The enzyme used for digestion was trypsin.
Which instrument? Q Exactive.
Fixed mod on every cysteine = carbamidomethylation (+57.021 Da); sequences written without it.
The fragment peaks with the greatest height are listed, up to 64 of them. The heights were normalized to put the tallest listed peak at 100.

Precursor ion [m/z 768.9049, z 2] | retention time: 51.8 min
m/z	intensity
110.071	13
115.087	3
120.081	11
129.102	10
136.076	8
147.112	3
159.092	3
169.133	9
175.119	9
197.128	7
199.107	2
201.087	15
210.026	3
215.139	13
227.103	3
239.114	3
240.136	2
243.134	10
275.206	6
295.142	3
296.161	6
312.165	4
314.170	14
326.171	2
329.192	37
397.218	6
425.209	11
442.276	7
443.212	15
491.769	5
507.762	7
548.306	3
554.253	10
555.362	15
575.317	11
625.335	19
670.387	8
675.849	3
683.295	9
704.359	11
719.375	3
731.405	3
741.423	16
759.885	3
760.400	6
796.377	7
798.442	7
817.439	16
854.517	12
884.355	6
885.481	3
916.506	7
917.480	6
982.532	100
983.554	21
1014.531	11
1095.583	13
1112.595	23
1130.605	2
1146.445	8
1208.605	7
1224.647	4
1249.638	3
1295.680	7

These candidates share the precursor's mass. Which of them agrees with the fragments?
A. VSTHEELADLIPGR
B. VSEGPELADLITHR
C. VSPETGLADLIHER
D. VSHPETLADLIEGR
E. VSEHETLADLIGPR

Chosen: A (VSTHEELADLIPGR). Matched b and y ions per candidate: 18 for A, 3 for B, 3 for C, 3 for D and 12 for E.

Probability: 99%
Interpreted peaks: 110.071 = Imm-H; 175.119 = y1; 239.114 = internal TH; 312.165 = y3-NH3; 329.192 = y3; 397.218 = a4; 425.209 = b4; 442.276 = y4; 554.253 = b5; 555.362 = y5; 625.335 = y11²⁺; 670.387 = y6; 675.849 = y12²⁺; 683.295 = b6; 719.375 = y13²⁺; 741.423 = y7; 759.885 = precursor-H2O²⁺; 760.400 = precursor-NH3²⁺; 796.377 = b7; 854.517 = y8; 983.554 = y9; 1095.583 = y10-NH3; 1112.595 = y10; 1208.605 = b11; 1249.638 = y11
Further peaks fit a co-eluting peptide: EIAELPSPNEVALR, charge 2, m/z 769.42; its peaks: 243.134 = b2; 314.170 = b3; 443.212 = b4; 798.442 = y7; 885.481 = y8; 982.532 = y9; 1224.647 = y11